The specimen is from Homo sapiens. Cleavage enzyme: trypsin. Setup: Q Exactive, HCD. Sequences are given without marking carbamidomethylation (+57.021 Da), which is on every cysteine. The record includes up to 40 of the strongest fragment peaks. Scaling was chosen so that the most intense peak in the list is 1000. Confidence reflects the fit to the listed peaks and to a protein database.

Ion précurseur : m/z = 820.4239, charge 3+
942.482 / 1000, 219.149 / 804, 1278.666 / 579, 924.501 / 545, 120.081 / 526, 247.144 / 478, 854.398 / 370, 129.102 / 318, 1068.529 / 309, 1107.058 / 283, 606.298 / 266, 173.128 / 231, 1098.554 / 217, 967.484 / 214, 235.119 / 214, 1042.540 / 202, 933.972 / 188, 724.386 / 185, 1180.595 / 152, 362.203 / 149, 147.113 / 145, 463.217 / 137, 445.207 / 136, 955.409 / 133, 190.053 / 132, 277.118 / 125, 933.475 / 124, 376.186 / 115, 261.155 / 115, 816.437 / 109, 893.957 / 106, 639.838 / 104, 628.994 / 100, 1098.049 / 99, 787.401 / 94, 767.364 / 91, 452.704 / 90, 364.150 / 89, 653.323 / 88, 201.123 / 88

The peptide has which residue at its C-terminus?
Lysine, symbol K.

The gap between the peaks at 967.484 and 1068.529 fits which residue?
Observed 101.045, residue mass 101.048, matched to threonine (T).

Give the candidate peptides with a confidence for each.
VFQ(+0.98)SLPHENKPLTLSNYQTNK
Confidence in the match: almost certain
Could also be: n/a

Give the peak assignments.
* 120.081 = F immonium
* 129.102 = y1-H2O
* 147.113 = y1
* 173.128 = int. SL-CO
* 201.123 = int. SL
* 219.149 = a2
* 235.119 = int. PH
* 247.144 = b2
* 261.155 = y2
* 277.118 = int. FQ(+0.98)
* 362.203 = y3
* 364.150 = int. FQ(+0.98)S
* 376.186 = b3
* 445.207 = b4-H2O
* 463.217 = b4
* 606.298 = int. PHENK
* 653.323 = y5
* 767.364 = y6
* 787.401 = y20^3+
* 854.398 = y7
* 893.957 = y15^2+
* 933.475 = y16-H2O^2+
* 933.972 = y16-NH3^2+
* 942.482 = y16^2+
* 967.484 = y8
* 1042.540 = y18^2+
* 1068.529 = y9
* 1098.049 = y19-H2O^2+
* 1098.554 = y19-NH3^2+
* 1107.058 = y19^2+
* 1180.595 = y20^2+